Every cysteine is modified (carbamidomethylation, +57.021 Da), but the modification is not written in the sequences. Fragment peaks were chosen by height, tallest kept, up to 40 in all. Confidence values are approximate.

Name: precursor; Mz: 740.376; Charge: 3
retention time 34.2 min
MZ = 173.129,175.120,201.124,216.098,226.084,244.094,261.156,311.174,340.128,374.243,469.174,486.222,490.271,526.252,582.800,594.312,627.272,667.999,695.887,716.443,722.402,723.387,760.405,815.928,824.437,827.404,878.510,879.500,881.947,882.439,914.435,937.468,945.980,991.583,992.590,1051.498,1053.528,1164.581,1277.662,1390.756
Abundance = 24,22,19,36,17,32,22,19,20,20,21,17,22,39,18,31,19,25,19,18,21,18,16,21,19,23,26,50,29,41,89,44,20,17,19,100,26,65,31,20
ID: ISQQDQELIIHSYENFVR (very strong, 99%)
PTMs: none
Elemental formula: C98H151N27O32
Theoretical neutral mass: 2218.1018 Da
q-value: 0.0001
Measured neutral mass: 2218.106 Da
Stretches of unproven order: Y13-V17
Ions assigned: 173.129 (a2), 175.120 (y1), 201.124 (b2), 216.098 (int(SQ)), 244.094 (int(QD)), 311.174 (b3-H2O), 486.222 (int(DQEL)), 526.252 (y8++), 582.800 (y9++), 695.887 (y11++), 760.405 (y12++), 815.928 (y13-NH3++), 824.437 (y13++), 827.404 (y6), 881.947 (y14++), 914.435 (y7), 937.468 (y15-NH3++), 945.980 (y15++), 1051.498 (y8), 1053.528 (y17++), 1164.581 (y9), 1277.662 (y10), 1390.756 (y11)

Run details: Recorded for this sample: organism: Plasmodium falciparum; strain: NF54; extract: streptavidin pull-down of biotinylated proteins; method: nanoLC-MS/MS Orbitrap Exploris 480 DDA positive mode. Proteolytic enzyme: trypsin. Fragmentation mode: HCD.